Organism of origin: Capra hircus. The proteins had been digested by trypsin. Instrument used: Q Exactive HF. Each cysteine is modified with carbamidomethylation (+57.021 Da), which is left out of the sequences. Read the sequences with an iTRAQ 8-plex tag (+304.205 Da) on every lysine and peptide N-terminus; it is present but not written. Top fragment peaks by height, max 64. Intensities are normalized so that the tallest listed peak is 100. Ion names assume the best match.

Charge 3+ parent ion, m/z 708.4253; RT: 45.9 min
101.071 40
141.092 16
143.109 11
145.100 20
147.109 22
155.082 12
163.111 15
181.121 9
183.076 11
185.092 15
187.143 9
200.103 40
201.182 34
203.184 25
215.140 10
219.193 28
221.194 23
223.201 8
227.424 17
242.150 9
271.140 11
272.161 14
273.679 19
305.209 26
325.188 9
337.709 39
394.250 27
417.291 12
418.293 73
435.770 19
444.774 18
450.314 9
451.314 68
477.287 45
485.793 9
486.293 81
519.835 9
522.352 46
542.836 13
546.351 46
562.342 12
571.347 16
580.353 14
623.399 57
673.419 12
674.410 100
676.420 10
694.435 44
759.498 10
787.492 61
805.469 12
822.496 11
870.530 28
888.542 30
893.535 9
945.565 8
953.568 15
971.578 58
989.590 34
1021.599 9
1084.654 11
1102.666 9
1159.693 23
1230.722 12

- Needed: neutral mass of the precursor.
  Applying (m/z − 1.00728) × 3 yields 2122.254 Da.

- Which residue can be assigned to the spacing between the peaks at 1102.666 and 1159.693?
  The spacing of 57.027 matches glycine (G), whose residue mass is 57.021.

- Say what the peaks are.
  b3 (674.41); b1 (418.29); y1 (451.31); b4 (787.49); b6-H2O (971.58); y3 (623.40); y2 (522.35); b2 (546.35); y4 (694.44); imm(Q) (101.07); int. AQ (200.10); b6 (989.59); b5 (888.54); b5-H2O (870.53); whole tag (305.21); b8 (1159.69); int. TLG (272.16); b9 (1230.72); y5-NH3 (805.47); y5 (822.50); b7-H2O (1084.65); int. AAQ (271.14); a4 (759.50); y4-H2O (676.42); int. LT (215.14); int. LT-CO (187.14); b7 (1102.67); int. QL (242.15); y6 (893.54); y8 (1021.60)

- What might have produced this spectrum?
  IQQLTTLGAAQATAK
Conf.: secure, 99%

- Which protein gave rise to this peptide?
  Prefoldin subunit 5 (PFDN5, A0A452FGR0), residues 139 to 153.